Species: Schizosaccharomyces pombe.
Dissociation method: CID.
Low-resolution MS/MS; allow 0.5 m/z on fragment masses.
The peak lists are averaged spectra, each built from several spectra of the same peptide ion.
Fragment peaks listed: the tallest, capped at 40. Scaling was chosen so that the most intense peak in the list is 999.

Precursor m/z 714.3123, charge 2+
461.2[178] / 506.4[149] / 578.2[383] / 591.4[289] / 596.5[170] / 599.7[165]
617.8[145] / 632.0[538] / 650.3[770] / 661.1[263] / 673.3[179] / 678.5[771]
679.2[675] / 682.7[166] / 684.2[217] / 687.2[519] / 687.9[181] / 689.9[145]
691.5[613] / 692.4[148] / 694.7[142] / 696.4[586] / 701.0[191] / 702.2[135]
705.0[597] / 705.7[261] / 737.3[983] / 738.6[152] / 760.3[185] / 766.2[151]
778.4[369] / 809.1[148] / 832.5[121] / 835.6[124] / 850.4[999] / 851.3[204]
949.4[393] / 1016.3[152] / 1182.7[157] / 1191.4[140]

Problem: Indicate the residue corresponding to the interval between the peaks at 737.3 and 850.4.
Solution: The peaks are 113.1 apart, matching leucine or isoleucine (L/I) with residue mass 113.1.

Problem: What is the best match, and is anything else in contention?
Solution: DDTFVLSGSEDDK, probability 99%

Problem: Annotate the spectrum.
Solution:
- y(8), 850.4
- y(7), 737.3
- y(6), 650.3
- p-H2O^2, 705.0
- y(9), 949.4
- b(5), 578.2
- b(7), 778.4
- y(8)+i, 851.3
- b(7)-H2O, 760.3
- b(6)-H2O, 673.3
- b(4)-H2O, 461.2

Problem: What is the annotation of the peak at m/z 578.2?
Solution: mz=578.2; ion=b(5); description=the first 5 residues (DDTFV), charge 1+

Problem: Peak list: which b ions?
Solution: b5 and b7.